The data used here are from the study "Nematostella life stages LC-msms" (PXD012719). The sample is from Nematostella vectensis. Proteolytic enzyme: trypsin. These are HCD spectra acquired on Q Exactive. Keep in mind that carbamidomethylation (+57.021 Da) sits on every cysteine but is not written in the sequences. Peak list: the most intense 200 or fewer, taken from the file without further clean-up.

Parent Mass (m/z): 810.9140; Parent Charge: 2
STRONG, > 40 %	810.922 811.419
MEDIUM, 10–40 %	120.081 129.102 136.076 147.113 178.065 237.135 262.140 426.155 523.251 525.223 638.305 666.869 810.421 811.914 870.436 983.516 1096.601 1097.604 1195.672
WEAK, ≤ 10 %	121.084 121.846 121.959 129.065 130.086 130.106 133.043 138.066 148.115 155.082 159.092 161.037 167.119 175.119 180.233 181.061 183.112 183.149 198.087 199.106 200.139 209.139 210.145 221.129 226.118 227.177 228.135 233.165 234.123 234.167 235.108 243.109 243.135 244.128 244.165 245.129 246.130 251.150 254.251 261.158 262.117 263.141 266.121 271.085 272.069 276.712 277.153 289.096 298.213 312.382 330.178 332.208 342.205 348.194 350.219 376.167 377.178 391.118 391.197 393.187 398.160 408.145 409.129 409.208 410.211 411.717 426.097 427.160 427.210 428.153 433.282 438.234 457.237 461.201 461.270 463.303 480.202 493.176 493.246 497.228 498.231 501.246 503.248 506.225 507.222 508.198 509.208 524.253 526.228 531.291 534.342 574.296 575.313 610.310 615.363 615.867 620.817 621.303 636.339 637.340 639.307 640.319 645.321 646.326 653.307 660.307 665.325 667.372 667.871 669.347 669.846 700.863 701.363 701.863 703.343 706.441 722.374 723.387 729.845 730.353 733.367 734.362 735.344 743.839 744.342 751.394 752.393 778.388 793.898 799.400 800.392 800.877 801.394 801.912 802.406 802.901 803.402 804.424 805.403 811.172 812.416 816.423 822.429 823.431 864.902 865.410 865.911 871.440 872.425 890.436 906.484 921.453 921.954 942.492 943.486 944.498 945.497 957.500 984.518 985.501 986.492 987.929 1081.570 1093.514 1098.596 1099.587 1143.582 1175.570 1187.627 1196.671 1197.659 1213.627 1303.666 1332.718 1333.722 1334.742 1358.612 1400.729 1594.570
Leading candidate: CQHVILAYLNFDK
P(correct): 99%
Elemental formula: C74H113N19O20S; Calculated monoisotopic mass: 1619.8130 Da; Intensity explained: 53%; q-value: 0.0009; Source protein: Vitellogenin (NEMVEDRAFT_v1g205229, A7S177)
Labelled peaks: {"120.081": "F immonium", "121.084": "F immonium iso1", "129.102": "y1-H2O", "130.086": "y1-NH3", "130.106": "y1-H2O iso1", "133.043": "a1", "136.076": "Y immonium", "147.113": "y1", "148.115": "y1 iso1", "200.139": "internal LN-CO", "209.139": "internal HV-CO", "210.145": "internal HV-CO iso1", "227.177": "internal IL", "228.135": "internal LN", "234.123": "internal NF-CO", "235.108": "internal AY", "237.135": "internal HV", "244.128": "y2-H2O", "262.117": "internal NF", "262.140": "y2", "263.141": "y2 iso1", "271.085": "b2-H2O", "272.069": "b2-NH3", "277.153": "internal YL", "289.096": "b2", "298.213": "internal ILA", "348.194": "internal LAY", "350.219": "internal HVI", "391.197": "y3-H2O", "398.160": "a3", "408.145": "b3-H2O", "409.129": "b3-NH3", "409.208": "y3", "410.211": "y3 iso1", "411.717": "b7 2+", "426.155": "b3", "427.160": "b3 iso1", "427.210": "y7-NH3 2+", "463.303": "internal HVIL", "493.246": "b8 2+", "497.228": "a4", "498.231": "a4 iso1", "506.225": "y4-NH3", "508.198": "b4-NH3", "523.251": "y4", "524.253": "y4 iso1", "525.223": "b4", "526.228": "b4 iso1", "610.310": "a5", "636.339": "y5", "637.340": "y5 iso1", "638.305": "b5", "639.307": "b5 iso1", "666.869": "y11 2+", "667.372": "y11 2+ iso1", "667.871": "y11 2+ iso2", "734.362": "b6-NH3", "751.394": "b6", "752.393": "b6 iso1", "799.400": "y6", "801.912": "parent-H2O 2+", "802.406": "parent-NH3 2+", "802.901": "parent-NH3 2+ iso1", "803.402": "parent-NH3 2+ iso2", "804.424": "b7-H2O", "805.403": "b7-NH3", "822.429": "b7", "823.431": "b7 iso1", "870.436": "y7", "871.440": "y7 iso1", "957.500": "a8", "983.516": "y8", "984.518": "y8 iso1", "985.501": "b8", "1096.601": "y9", "1097.604": "y9 iso1", "1195.672": "y10", "1196.671": "y10 iso1", "1332.718": "y11", "1333.722": "y11 iso1"}